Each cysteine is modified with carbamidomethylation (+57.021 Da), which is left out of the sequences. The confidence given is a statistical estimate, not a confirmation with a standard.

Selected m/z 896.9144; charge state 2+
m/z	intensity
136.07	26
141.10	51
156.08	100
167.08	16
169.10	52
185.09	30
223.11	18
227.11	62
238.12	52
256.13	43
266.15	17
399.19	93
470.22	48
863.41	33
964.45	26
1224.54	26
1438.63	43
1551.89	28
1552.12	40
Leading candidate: APSVDVEMTSYCLLAH [99%]
Mods: only the fixed ones | Theoretical neutral mass: 1791.8172 Da | Error: -1.6 ppm | Matched intensity: 87% | Backbone bonds with an ion: 9 of 15 | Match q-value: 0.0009 | From protein: Pregnancy zone protein (LOC506828, F1MJK3) | Position in protein: 1215-1230 | Protein's organism: Bos taurus | Neutral mass: 1791.814 Da | Specificity: one end was not made by the enzyme
Assigned peaks:
136.07	26	immonium Y
141.10	51	a2
156.08	100	y1
167.08	16	int. PS-H2O
169.10	52	b2
185.09	30	int. PS
223.11	18	?
227.11	62	y2
238.12	52	b3-H2O
256.13	43	b3
266.15	17	?
399.19	93	int. PSVD
470.22	48	b5
863.41	33	y7
964.45	26	y8
1224.54	26	y10
1438.63	43	y12
1551.89	28	?
1552.12	40	?

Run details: Sample from Bos taurus. Conditions of this sample: strain: TBL20 (BL20 infected with Theileria annulata Hissar); material: extracellular vesicles from culture supernatant; treatment: Theileria annulata infection; time: 12 hours conditioning; medium: RPMI with 20% EV-depleted fetal calf serum; extract: ultracentrifugation EV pellet, tryptic digest. Digestion protease: trypsin. The instrument used was Q Exactive.